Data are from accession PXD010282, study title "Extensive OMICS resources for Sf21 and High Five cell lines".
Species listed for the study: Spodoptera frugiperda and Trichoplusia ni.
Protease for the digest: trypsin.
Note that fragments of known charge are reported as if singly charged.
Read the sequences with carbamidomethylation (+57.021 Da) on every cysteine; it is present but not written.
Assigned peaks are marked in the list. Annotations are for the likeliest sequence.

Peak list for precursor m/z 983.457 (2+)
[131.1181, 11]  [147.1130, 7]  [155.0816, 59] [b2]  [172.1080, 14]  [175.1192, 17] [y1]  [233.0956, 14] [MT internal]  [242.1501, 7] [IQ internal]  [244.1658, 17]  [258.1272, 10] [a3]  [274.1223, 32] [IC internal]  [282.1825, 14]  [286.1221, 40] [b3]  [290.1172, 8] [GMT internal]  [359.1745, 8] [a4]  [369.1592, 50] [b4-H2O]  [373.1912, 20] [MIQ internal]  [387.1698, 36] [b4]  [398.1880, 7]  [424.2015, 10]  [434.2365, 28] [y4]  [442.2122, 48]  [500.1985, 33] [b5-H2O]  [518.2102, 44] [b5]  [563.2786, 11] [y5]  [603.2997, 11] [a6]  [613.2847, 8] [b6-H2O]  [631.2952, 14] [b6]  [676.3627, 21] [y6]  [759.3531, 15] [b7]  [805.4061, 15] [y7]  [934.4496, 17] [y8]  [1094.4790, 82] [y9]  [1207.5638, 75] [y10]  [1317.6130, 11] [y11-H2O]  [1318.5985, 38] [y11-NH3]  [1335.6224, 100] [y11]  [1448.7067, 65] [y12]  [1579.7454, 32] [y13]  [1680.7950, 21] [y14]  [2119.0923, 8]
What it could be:
  PGMTMIQICEELESTAR - 99%
Molecular formula: C80H136N22O29S3; Theoretical neutral mass: 1964.9006 Da; Backbone bonds with an ion: 13 of 16; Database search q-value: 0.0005